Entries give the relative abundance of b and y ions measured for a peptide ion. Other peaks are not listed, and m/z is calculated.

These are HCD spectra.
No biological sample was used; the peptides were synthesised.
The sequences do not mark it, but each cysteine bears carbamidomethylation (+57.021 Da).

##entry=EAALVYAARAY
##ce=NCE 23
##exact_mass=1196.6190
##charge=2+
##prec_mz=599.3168
182.081: 3 [y1] / 201.087: 7 [b2] / 253.118: 4 [y2] / 272.124: 21 [b3] / 357.682: 1 [y6(2+)] / 385.208: 21 [b4] /
407.216: 1 [y7(2+)] / 409.219: 6 [y3] / 463.758: 1 [y8(2+)] / 473.261: 1 [b9(2+)] / 480.257: 12 [y4] / 484.277: 16 [b5] /
499.277: 1 [y9(2+)] / 508.780: 1 [b10(2+)] / 551.294: 25 [y5] / 647.340: 3 [b6] / 714.357: 100 [y6] / 718.377: 2 [b7] /
789.414: 1 [b8] / 813.425: 51 [y7] / 926.509: 14 [y8] / 945.515: 4 [b9] / 997.547: 9 [y9] / 1016.552: 2 [b10] /
1068.584: 1 [y10]

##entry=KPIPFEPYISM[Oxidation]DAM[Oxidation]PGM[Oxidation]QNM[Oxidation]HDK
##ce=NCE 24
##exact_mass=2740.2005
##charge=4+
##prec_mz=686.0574
147.113: 2 [y1] / 226.155: 4 [b2] / 262.140: 3 [y2] / 292.184: 1 [b5(2+)] / 339.239: 22 [b3] / 356.705: 5 [b6(2+)] /
399.199: 2 [y3] / 405.231: 21 [b7(2+)] / 436.292: 4 [b4] / 486.763: 18 [b8(2+)] / 496.700: 1 [y8(2+)] / 523.865: 5 [y13(3+)] /
543.305: 22 [b9(2+)] / 545.226: 20 [y9(2+)] / 546.234: 5 [y4] / 552.876: 30 [y14(3+)] / 583.360: 12 [b5] / 586.821: 7 [b10(2+)] /
590.570: 12 [y15(3+)] / 618.744: 8 [y10(2+)] / 654.263: 12 [y11(2+)] / 660.277: 2 [y5] / 660.339: 1 [b11(2+)] / 677.276: 37 [y17(3+)] /
711.776: 27 [y12(2+)] / 712.403: 49 [b6] / 717.852: 3 [b12(2+)] / 785.294: 25 [y13(2+)] / 801.664: 4 [y20(3+)] / 809.456: 4 [b7] /
826.889: 1 [b14(2+)] / 828.810: 100 [y14(2+)] / 839.358: 1 [y21(3+)] / 885.352: 24 [y15(2+)] / 935.371: 3 [y7] / 966.883: 4 [y16(2+)] /
972.519: 58 [b8] / 1015.410: 8 [y17(2+)] / 1085.603: 15 [b9] / 1089.445: 16 [y9] / 1172.635: 2 [b10] / 1236.481: 1 [y10] /
1307.518: 1 [y11]

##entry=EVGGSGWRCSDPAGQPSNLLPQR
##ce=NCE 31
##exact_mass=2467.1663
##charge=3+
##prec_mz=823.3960
175.119: 10 [y1] / 229.118: 8 [b2] / 400.230: 39 [y3] / 462.767: 30 [y8(2+)] / 513.314: 16 [y4] / 596.246: 3 [b11(2+)] /
626.398: 7 [y5] / 639.352: 4 [y12(2+)] / 740.441: 9 [y6] / 772.831: 5 [b15(2+)] / 827.473: 14 [y7] / 924.526: 100 [y8] /
1052.585: 4 [y9] / 1109.606: 11 [y10] / 1120.535: 18 [y21(2+)] / 1191.485: 30 [b11] / 1277.696: 9 [y12] / 1359.575: 5 [b13] /
1416.596: 5 [b14] / 1544.655: 9 [b15]

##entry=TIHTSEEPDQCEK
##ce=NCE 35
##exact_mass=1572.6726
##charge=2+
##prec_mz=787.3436
147.113: 31 [y1] / 215.139: 23 [b2] / 352.198: 86 [b3] / 436.186: 30 [y3] / 453.246: 20 [b4] / 564.245: 38 [y4] /
680.278: 100 [y11(2+)] / 776.324: 95 [y6] / 798.363: 22 [b7] / 1121.442: 58 [y9] / 1222.489: 71 [y10]

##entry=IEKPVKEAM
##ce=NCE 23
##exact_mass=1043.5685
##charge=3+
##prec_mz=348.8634
150.058: 21 [y1] / 221.095: 3 [y2] / 243.134: 8 [b2] / 337.681: 12 [y6(2+)] / 350.138: 1 [y3] / 371.229: 1 [b3] /
401.728: 25 [y7(2+)] / 412.747: 3 [b7(2+)] / 448.266: 9 [b8(2+)] / 466.250: 100 [y8(2+)] / 478.233: 14 [y4] / 567.350: 1 [b5] /
577.301: 4 [y5] / 674.354: 89 [y6] / 695.445: 1 [b6]

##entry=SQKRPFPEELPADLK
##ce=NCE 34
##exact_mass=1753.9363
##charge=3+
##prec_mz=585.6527
147.113: 54 [y1] / 216.098: 25 [b2] / 250.651: 4 [b4(2+)] / 260.197: 93 [y2] / 272.160: 14 [y5(2+)] / 299.177: 2 [b5(2+)] /
328.703: 1 [y6(2+)] / 372.711: 7 [b6(2+)] / 375.224: 15 [y3] / 421.238: 8 [b7(2+)] / 446.261: 9 [y4] / 485.759: 12 [b8(2+)] /
500.294: 13 [b4] / 506.271: 10 [y9(2+)] / 543.314: 100 [y5] / 550.280: 28 [b9(2+)] / 597.347: 3 [b5] / 606.822: 21 [b10(2+)] /
628.332: 1 [y11(2+)] / 655.349: 3 [b11(2+)] / 656.398: 16 [y6] / 690.867: 2 [b12(2+)] / 706.383: 5 [y12(2+)] / 744.415: 33 [b6] /
748.381: 11 [b13(2+)] / 770.430: 18 [y13(2+)] / 785.440: 16 [y7] / 804.923: 1 [b14(2+)] / 841.468: 2 [b7] / 914.483: 11 [y8] /
970.510: 9 [b8] / 1011.536: 8 [y9] / 1099.553: 25 [b9] / 1158.604: 1 [y10] / 1212.637: 15 [b10] / 1255.657: 2 [y11] /
1495.754: 2 [b13]

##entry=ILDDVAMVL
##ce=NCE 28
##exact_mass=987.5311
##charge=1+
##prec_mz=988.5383
227.175: 16 [b2] / 231.170: 7 [y2] / 342.202: 14 [b3] / 457.229: 56 [b4] / 556.298: 33 [b5] / 627.335: 100 [b6] /
758.375: 83 [b7] / 857.444: 22 [b8]

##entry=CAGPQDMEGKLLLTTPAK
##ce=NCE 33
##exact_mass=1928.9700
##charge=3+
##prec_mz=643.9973
147.113: 32 [y1] / 218.150: 12 [y2] / 232.075: 43 [b2] / 289.096: 28 [b3] / 315.203: 100 [y3] / 416.250: 22 [y4] /
517.298: 25 [y5] / 521.337: 5 [y10(2+)] / 629.235: 6 [b6] / 630.382: 33 [y6] / 651.378: 5 [y12(2+)] / 707.347: 12 [b13(2+)] /
708.892: 6 [y13(2+)] / 743.466: 28 [y7] / 772.921: 5 [y14(2+)] / 821.448: 21 [y15(2+)] / 849.958: 52 [y16(2+)] / 856.550: 25 [y8] /
885.477: 6 [y17(2+)] / 1041.667: 20 [y10] / 1416.777: 7 [y13]

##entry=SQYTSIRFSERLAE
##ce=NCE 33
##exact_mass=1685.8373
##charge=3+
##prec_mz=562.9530
148.060: 2 [y1] / 216.098: 19 [b2] / 219.098: 1 [y2] / 332.182: 1 [y3] / 379.161: 1 [b3] / 488.283: 2 [y4] /
504.267: 2 [y8(2+)] / 560.809: 2 [y9(2+)] / 604.325: 10 [y10(2+)] / 617.325: 1 [y5] / 654.849: 30 [y11(2+)] / 704.357: 1 [y6] /
736.381: 100 [y12(2+)] / 800.410: 1 [y13(2+)] / 851.426: 2 [y7]